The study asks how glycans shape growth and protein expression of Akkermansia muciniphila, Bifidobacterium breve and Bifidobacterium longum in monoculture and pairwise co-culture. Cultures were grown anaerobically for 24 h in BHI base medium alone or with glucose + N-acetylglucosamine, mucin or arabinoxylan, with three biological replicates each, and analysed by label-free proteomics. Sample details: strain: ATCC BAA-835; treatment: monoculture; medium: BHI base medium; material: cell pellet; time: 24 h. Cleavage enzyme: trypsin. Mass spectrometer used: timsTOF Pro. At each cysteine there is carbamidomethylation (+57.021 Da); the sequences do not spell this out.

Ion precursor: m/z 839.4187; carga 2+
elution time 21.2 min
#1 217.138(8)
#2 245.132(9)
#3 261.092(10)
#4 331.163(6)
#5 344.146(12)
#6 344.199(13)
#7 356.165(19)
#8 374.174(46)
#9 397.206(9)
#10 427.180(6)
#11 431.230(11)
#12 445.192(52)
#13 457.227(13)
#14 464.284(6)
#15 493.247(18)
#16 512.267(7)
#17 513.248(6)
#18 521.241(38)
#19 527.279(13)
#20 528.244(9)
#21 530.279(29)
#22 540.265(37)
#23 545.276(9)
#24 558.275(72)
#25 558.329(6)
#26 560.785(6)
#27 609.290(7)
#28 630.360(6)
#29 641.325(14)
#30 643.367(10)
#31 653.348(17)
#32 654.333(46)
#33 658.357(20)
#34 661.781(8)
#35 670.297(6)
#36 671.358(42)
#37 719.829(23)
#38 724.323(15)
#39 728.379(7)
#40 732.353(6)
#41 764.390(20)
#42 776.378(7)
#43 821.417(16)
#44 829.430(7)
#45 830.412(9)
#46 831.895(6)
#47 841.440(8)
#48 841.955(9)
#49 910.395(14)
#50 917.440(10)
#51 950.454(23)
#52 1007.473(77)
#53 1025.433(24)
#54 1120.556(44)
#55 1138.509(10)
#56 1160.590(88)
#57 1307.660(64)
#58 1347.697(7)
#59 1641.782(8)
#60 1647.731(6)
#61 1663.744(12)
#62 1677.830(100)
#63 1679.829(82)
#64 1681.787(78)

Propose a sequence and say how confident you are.
TLDDILGEDNQFGLK
Est. probability: 0.99
Other candidates: none found

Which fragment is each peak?
464.284  y4+
821.417  y7+
950.454  y8+
1007.473  y9+
1120.556  y10+
560.785  y10++
732.353  y13++
445.192  b4+
558.275  b5+
671.358  b6+
728.379  b7+
427.180  b4-H2O+
540.265  b5-H2O+
653.348  b6-H2O+
530.279  a5+
643.367  a6+
830.412  parent-H2O++
1677.830  parent+
344.146  internal LDD
457.227  internal LDDI